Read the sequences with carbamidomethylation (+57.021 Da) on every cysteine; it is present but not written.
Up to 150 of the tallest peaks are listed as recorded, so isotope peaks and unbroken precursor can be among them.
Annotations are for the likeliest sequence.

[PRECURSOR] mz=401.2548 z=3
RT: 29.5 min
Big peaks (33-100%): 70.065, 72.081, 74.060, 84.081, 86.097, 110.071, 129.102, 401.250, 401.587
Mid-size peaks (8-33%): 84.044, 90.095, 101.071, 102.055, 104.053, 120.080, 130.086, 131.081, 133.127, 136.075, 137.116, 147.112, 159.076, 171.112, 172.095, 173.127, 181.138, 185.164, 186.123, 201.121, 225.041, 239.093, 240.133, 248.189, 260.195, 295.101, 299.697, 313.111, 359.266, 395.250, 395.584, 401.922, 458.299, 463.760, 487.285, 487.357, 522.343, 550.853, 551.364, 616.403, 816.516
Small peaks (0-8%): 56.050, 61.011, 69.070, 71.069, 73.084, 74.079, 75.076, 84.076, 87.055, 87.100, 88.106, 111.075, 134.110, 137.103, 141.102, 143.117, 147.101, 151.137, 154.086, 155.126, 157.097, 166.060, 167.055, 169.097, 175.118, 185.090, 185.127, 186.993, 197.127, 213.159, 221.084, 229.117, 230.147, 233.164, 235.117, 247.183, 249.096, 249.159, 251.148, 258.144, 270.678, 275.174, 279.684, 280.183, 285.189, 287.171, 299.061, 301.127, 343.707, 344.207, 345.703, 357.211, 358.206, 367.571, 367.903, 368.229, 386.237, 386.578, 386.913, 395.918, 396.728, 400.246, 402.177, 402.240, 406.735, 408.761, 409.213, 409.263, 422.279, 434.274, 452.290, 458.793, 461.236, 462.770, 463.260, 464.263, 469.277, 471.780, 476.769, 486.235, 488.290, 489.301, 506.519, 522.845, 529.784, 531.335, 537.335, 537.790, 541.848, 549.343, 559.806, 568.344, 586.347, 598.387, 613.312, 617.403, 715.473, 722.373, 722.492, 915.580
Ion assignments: 147.112 -> y1, 74.060 -> y1++, 260.195 -> y2, 359.266 -> y3, 487.357 -> y4, 616.403 -> y5, 715.473 -> y6, 816.516 -> y7, 408.761 -> y7++, 915.580 -> y8, 458.299 -> y8++, 522.343 -> y9++, 550.853 -> y10++, 367.571 -> y10+++, 159.076 -> b2, 287.171 -> b3, 386.237 -> b4, 487.285 -> b5, 586.347 -> b6, 358.206 -> b7++, 471.780 -> b9++, 129.102 -> y1-H2O, 130.086 -> y1-NH3, 598.387 -> y5-H2O, 299.697 -> y5-H2O++, 541.848 -> y10-H2O++, 368.229 -> b4-H2O, 469.277 -> b5-H2O, 568.344 -> b6-H2O, 462.770 -> b9-H2O++, 131.081 -> a2, 395.250 -> precursor-H2O+++, 285.189 -> internal GKV, 357.211 -> internal VEK, 72.081 -> immonium V, 84.044 -> immonium E-H2O, 84.081 -> immonium K-NH3, 86.097 -> immonium L/I, 102.055 -> immonium E, 73.084 -> immonium V iso1, 87.100 -> immonium L/I iso1, 367.903 -> y10+++ iso1, 395.584 -> precursor-H2O+++ iso1, 395.918 -> precursor-H2O+++ iso2, 409.263 -> y7++ iso1, 488.290 -> b5 iso1, 522.845 -> y9++ iso1, 617.403 -> y5 iso1
Possible identities: {"TGKVTVEKVIK": "99%"}
Formula: C54H100N14O16
Calculated monoisotopic mass: 1200.7442 Da
Explained intensity: 48%
Protein: Plectin (PLEC, Q15149)
Taxon: Homo sapiens

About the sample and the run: Sample: Homo sapiens. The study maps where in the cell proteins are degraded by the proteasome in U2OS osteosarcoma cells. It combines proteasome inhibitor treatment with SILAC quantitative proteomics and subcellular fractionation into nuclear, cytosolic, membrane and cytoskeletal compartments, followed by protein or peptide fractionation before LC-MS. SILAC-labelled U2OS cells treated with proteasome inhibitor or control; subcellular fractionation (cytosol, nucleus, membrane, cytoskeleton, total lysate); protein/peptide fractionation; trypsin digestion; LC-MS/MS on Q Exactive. Conditions of this sample: strain: U2OS; material: cells; extract: nuclear fraction; method: SILAC labelling, Q Exactive. The proteins were cleaved with trypsin. The experiment used HCD for fragmentation.